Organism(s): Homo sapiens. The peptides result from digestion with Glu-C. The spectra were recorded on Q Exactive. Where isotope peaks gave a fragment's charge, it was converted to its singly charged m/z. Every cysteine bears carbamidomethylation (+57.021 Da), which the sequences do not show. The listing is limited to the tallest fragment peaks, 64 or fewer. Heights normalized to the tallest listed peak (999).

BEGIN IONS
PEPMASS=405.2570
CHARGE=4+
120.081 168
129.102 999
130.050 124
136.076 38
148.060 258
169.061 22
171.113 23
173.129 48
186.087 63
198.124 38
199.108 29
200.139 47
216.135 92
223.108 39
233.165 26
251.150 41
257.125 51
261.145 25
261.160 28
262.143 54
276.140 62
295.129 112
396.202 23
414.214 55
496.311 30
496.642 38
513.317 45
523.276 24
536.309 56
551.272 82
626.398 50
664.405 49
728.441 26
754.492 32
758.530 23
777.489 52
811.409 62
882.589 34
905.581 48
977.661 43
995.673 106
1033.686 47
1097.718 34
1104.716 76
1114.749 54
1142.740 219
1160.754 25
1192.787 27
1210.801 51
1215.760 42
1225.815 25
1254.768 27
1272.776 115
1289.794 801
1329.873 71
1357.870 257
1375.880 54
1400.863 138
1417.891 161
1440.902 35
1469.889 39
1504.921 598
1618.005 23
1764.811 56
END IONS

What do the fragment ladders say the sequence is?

Precursor m/z 405.2570, charge 4+, neutral mass 1616.999 Da.

y ladder, read from the C-terminal end, beginning with water plus a proton (19.018):
y1 148.060: +129.042 = E
y2 295.129: +147.069 = F
y4 536.309: +241.180 = a gap that fits K + L/I (order open)
y5 664.405: +128.096 = K
y6 777.489: +113.084 = L/I
y7 905.581: +128.092 = K
y8 1033.686: +128.105 = K
y9 1104.716: +71.030 = A
y11 1289.794: +185.078 = a gap that fits A + N, or G + Q (order open)
y12 1417.891: +128.097 = K
y13 1504.921: +87.030 = S
From the last y ion to the intact peptide (MH+): 113.09 = L/I

Result: LSK[gap 185.078]AKKLK[gap 241.180]FE, incomplete where a mass is shown. L = Leu or Ile.

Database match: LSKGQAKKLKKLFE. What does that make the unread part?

185.078: GQ, 185.080 by calculation
241.180: KL, 241.179 by calculation
Whole peptide: calculated 1616.998 Da, measured 1616.999.

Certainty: 0.99
Annotation: 1289.79 [y11], 1504.92 [y13], 148.06 [y1], 120.08 [imm. F], 1417.89 [y12], 1400.86 [y12-NH3], 130.05 [y1-H2O], 1272.78 [y11-NH3], 295.13 [y2], 216.14 [int(SK)], 1104.72 [y9], 186.09 [int(GQ)], 536.31 [y4], 777.49 [y6], 1210.80 [b11], 257.13 [int(GQA)], 664.41 [y5], 905.58 [y7], 173.13 [a2], 1033.69 [y8], 200.14 [int(AK)], 198.12 [int(SK-H2O)], 261.16 [int(LF)], 1192.79 [b11-H2O], 233.17 [int(LF-CO)], 1618.01 [prec]